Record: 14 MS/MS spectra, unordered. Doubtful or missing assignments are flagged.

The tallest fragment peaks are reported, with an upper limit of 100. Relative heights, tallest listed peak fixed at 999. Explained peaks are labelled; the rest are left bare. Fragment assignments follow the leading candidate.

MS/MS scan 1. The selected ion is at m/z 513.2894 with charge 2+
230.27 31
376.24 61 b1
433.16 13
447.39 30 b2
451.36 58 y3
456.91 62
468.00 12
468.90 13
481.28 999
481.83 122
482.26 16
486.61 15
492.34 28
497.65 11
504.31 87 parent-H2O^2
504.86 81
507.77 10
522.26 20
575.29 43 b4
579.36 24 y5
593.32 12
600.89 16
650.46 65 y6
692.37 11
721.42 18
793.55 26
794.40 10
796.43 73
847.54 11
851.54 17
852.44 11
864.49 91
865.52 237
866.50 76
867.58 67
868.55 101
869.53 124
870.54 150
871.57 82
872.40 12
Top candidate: (tmtpro)-AAAGFER
Est. probability: 75%
Alternatives: none of these (prob. 25%)
Neutral mass: 1024.564 Da

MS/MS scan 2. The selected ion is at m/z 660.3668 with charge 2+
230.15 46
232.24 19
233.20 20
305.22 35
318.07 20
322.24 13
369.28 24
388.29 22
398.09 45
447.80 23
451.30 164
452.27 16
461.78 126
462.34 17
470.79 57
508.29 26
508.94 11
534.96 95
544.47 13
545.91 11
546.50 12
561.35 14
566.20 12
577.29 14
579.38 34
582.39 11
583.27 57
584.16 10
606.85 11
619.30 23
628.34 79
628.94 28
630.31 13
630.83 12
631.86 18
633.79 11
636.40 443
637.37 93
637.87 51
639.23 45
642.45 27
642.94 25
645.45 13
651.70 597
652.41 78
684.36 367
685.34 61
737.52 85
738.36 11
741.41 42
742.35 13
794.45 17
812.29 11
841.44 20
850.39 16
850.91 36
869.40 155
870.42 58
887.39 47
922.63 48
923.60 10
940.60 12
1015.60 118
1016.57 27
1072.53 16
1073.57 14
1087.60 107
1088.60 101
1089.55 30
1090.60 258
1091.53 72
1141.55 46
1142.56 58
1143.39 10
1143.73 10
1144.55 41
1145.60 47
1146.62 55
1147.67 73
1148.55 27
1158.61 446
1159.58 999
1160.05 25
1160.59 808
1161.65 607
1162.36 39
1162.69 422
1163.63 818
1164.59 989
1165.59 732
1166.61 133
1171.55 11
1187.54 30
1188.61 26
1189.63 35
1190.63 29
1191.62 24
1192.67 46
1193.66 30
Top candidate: no reliable match
Neutral mass: 1318.719 Da

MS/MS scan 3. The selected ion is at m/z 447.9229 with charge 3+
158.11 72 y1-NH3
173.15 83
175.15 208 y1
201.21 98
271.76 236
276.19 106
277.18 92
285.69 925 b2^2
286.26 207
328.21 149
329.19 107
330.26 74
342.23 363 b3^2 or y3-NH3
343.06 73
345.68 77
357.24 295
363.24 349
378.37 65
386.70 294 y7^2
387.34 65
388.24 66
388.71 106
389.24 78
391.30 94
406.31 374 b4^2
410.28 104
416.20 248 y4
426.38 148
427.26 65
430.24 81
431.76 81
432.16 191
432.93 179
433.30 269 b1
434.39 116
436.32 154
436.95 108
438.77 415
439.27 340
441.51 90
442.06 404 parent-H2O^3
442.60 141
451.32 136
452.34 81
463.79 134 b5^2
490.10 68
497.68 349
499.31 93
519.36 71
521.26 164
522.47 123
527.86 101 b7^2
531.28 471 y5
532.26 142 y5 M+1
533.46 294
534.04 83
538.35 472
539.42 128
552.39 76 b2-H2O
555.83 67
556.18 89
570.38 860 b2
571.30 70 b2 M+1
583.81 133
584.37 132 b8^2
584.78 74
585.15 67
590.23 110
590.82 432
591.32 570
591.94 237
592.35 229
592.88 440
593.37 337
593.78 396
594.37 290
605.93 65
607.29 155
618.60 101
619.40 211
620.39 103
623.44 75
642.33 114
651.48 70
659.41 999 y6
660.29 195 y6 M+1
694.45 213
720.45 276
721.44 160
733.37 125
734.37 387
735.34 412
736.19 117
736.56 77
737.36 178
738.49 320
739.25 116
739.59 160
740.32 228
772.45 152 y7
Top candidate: (tmtpro)-QHIQDGALR
Est. probability: 85%
Alternatives: none of these (prob. 15%)
Protein: Mannosyl-oligosaccharide glucosidase (MOGS, Q13724)
Protein positions: 159-167
Protein's organism: Homo sapiens
Neutral mass: 1340.747 Da
Order taken from the database: G6-A7

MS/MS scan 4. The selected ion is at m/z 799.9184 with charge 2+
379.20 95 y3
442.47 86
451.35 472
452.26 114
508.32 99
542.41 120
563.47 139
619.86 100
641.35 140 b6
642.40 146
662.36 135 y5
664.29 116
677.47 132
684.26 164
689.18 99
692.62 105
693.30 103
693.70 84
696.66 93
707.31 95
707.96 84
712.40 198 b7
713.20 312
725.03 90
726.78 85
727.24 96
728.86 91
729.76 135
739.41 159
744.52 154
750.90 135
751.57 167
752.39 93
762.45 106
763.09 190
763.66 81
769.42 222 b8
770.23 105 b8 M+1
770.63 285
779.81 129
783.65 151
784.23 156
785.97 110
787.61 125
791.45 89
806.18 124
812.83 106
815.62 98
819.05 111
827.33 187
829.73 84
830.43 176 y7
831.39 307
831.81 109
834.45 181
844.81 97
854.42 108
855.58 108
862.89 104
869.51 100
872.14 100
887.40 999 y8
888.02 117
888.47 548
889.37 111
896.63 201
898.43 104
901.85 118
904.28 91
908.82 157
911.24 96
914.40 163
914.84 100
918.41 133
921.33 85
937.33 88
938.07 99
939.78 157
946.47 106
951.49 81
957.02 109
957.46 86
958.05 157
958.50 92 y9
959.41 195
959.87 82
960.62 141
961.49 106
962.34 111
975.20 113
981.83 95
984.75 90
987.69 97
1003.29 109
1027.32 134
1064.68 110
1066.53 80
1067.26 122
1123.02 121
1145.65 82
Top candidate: (ac)-ALTVDVAGPAPWGFR
Est. probability: 70%
Alternatives: none of these (prob. 30%)
Neutral mass: 1597.822 Da

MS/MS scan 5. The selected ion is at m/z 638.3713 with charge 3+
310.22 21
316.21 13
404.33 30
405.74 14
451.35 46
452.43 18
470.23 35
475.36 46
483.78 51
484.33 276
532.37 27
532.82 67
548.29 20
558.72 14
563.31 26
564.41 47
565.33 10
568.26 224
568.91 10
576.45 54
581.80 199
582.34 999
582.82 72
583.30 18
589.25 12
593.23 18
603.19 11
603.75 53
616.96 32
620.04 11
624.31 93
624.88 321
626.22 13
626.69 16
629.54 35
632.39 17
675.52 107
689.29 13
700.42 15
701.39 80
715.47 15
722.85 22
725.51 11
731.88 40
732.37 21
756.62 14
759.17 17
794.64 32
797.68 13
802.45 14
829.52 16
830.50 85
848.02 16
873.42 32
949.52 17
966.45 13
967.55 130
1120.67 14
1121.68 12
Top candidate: no peptide assigned
Neutral mass: 1912.092 Da

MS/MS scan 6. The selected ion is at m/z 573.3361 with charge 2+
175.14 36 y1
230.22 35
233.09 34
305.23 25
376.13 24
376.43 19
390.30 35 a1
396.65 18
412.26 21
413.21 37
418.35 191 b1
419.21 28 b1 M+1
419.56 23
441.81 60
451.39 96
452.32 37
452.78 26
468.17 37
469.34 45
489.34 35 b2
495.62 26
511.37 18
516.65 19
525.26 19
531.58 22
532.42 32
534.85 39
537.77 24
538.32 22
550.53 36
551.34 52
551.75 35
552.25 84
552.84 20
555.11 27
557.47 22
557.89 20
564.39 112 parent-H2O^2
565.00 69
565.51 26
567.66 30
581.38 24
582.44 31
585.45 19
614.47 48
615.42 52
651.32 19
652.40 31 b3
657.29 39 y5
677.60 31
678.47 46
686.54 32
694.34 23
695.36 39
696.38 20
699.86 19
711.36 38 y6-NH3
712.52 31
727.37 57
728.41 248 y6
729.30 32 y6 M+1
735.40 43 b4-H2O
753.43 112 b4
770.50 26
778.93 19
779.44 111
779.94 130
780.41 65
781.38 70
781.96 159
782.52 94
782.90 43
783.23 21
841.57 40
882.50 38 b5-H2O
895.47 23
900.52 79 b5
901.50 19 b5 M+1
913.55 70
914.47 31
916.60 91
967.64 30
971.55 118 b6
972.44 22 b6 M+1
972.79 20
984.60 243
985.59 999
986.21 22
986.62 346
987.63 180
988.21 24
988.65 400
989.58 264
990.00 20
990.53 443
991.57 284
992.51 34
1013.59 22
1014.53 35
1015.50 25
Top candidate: (tmtpro)-IAYTFAR
Est. probability: 80%
Alternatives: none of these (prob. 20%)
Neutral mass: 1144.658 Da

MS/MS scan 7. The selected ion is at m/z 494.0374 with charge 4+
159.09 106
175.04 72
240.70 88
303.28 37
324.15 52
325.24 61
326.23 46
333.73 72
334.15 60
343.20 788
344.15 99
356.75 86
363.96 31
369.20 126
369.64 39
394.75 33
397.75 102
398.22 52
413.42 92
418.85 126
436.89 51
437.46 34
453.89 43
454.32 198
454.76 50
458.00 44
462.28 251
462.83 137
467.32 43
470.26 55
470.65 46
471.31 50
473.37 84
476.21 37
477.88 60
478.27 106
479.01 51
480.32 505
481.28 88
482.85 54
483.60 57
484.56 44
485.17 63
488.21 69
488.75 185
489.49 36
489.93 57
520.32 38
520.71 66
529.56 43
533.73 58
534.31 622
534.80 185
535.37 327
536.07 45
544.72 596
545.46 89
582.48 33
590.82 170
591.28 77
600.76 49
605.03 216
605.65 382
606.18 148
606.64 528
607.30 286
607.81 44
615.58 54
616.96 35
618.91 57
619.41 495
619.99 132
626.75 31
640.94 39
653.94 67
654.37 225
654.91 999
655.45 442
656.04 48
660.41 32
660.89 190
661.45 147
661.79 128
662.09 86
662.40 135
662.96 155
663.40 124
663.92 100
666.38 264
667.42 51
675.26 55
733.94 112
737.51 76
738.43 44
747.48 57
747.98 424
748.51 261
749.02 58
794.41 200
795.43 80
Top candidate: not identified
Neutral mass: 1972.120 Da

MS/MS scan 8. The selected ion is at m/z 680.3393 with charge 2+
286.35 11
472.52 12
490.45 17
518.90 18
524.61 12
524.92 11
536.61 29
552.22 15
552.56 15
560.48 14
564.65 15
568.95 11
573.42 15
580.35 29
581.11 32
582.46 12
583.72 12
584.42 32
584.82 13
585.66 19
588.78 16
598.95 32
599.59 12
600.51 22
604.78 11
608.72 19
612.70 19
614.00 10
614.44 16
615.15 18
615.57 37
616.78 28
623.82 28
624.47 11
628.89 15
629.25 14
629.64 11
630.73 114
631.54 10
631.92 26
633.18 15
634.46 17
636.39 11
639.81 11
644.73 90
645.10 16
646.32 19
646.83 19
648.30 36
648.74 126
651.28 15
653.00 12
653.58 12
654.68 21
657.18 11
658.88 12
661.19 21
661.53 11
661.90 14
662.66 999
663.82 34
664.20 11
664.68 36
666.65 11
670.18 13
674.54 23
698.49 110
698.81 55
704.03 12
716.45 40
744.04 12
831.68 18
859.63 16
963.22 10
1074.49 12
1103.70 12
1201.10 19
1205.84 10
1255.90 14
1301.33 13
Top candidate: unknown
Neutral mass: 1358.664 Da

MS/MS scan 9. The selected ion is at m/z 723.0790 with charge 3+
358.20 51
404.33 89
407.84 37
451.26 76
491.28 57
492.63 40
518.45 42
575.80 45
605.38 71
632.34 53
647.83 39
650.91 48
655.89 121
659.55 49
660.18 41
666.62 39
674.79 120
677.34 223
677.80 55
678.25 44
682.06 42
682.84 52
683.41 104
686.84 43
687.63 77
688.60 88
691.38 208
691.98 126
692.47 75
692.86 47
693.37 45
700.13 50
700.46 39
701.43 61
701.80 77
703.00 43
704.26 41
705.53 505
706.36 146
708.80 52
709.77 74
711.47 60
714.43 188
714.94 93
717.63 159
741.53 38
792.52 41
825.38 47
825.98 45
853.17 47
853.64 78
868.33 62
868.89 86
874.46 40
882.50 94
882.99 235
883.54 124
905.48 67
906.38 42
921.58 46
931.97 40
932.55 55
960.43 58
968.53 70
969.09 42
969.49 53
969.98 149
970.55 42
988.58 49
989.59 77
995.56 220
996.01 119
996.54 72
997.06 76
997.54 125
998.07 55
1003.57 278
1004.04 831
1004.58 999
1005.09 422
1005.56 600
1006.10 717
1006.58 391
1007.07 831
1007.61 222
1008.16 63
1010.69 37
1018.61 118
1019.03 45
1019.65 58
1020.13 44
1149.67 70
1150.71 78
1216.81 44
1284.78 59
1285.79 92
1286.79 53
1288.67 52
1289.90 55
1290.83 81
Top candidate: no peptide assigned
Neutral mass: 2166.215 Da

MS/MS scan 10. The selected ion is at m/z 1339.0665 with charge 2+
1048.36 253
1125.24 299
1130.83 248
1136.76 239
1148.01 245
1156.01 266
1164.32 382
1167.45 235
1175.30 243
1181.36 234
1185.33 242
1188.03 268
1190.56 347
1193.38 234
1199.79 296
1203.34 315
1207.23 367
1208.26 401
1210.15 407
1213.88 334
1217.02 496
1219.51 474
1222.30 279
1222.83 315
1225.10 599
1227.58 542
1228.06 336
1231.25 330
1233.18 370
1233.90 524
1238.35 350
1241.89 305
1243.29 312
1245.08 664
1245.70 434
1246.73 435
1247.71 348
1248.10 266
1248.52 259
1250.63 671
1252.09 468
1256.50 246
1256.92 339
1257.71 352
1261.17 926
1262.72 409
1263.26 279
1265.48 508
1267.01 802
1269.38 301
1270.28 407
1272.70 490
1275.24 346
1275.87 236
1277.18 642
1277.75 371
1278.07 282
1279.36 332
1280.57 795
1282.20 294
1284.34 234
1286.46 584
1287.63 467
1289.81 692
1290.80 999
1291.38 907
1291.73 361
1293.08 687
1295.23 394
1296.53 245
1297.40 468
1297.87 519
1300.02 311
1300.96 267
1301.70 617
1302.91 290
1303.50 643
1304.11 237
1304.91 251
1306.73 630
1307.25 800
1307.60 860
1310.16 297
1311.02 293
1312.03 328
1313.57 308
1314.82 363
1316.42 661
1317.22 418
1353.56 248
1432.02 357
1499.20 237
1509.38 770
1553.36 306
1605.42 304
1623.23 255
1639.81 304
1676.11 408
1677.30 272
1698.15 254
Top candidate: no reliable match
Neutral mass: 2676.118 Da

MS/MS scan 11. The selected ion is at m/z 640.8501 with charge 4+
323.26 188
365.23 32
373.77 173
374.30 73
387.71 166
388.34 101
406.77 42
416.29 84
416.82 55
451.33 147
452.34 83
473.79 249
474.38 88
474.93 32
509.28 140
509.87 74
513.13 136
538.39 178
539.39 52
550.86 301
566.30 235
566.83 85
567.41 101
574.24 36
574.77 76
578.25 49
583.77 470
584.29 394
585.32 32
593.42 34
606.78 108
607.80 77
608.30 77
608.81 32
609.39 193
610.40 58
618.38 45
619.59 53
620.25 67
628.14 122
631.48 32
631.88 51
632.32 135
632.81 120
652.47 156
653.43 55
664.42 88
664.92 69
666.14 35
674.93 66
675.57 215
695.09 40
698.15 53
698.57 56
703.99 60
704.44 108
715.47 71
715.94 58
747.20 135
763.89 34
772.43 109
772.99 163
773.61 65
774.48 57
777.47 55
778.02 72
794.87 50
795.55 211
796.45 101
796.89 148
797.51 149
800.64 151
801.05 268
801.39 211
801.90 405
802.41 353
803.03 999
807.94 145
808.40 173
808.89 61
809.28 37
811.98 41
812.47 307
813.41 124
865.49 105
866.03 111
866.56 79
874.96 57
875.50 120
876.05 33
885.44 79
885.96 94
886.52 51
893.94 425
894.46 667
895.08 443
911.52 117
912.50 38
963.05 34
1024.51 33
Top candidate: unidentified
Neutral mass: 2559.371 Da

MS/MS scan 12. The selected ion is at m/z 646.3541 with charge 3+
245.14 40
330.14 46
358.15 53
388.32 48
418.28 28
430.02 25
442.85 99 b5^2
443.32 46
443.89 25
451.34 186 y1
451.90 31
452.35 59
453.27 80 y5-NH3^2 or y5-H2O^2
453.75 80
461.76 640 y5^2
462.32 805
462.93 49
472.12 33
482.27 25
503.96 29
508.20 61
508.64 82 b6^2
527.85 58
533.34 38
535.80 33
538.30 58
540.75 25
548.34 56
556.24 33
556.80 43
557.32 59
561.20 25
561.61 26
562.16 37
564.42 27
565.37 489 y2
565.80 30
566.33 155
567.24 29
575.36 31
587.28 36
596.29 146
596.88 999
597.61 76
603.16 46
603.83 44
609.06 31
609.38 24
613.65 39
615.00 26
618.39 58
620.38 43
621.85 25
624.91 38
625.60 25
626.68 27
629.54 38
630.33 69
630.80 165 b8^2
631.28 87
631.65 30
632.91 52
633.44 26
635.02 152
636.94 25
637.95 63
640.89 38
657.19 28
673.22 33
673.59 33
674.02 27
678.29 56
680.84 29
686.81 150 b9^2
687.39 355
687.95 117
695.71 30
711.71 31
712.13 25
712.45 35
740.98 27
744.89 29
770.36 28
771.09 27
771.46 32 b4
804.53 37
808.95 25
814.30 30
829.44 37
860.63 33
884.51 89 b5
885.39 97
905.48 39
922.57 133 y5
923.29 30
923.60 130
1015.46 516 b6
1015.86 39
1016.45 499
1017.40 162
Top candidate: (tmtpro)-GYMDLMPFINK(tmtpro)
Est. probability: 90%
Alternatives: none
Protein: Thioredoxin-like protein 1 (TXNL1, O43396)
Protein positions: 122-132
Protein's organism: Homo sapiens
Neutral mass: 1936.040 Da
Order taken from the database: G1-D4, P7-F8

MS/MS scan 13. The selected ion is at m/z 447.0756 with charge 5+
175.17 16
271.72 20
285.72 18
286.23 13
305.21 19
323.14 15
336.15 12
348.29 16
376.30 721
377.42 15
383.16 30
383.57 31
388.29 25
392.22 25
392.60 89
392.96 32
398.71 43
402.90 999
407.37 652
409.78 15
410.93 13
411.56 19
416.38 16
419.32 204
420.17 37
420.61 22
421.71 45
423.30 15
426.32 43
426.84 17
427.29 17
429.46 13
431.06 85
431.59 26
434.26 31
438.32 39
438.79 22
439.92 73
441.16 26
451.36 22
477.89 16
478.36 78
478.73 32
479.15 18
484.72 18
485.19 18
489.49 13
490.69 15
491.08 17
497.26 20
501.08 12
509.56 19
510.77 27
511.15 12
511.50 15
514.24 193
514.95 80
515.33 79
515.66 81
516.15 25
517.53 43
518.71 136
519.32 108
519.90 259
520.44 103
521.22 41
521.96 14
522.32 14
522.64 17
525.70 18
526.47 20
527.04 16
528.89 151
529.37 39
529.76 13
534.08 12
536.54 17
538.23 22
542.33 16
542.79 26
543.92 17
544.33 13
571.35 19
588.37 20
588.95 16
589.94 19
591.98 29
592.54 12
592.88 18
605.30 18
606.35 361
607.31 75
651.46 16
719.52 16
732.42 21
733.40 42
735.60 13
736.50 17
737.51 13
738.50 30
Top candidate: no reliable match
Neutral mass: 2230.342 Da

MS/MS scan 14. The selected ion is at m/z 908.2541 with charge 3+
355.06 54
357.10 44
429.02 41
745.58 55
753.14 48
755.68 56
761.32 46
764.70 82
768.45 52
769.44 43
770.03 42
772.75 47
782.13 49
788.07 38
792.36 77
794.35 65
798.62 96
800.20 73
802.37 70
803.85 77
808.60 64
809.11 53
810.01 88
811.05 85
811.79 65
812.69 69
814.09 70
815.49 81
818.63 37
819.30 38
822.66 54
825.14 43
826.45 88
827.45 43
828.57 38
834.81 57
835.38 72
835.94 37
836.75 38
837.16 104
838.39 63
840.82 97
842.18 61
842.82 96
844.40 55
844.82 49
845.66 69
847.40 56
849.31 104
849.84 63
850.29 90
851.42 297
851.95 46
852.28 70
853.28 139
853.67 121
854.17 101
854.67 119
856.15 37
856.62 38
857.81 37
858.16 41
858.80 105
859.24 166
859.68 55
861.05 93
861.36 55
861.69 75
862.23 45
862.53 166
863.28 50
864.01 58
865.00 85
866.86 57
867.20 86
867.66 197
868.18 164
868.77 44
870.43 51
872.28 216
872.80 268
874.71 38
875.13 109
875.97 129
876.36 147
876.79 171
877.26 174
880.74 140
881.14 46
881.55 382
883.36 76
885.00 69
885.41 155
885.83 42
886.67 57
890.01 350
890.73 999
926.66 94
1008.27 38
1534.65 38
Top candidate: no reliable match
Neutral mass: 2721.740 Da

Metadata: The origin of the sample is Homo sapiens. The study examines changes in RNA-binding proteins in malignant pleural mesothelioma using orthogonal organic phase separation (OOPS). Interfaces (RNA-bound proteins) and inputs (total proteome) of three patient-derived mesothelioma cell lines and healthy primary control cells grown under standard conditions were TMT-multiplexed and analysed, with each deposited result covering all cell lines. OOPS (AGPC phase partition) interfaces and inputs solubilised in RapiGest, reduced, alkylated, trypsin digested, TMTpro labelled, high-pH reverse-phase fractionated; nano-LC C18 on Orbitrap Eclipse, DDA with TMT MS2/MS3. Sample details: material: cultured cells; mixed conditions: mesothelioma patient-derived cell lines 7T, 8T, 13T and healthy primary control cells. The protease used was trypsin. Fragmentation method: CID. Fragment tolerance: 0.5 m/z.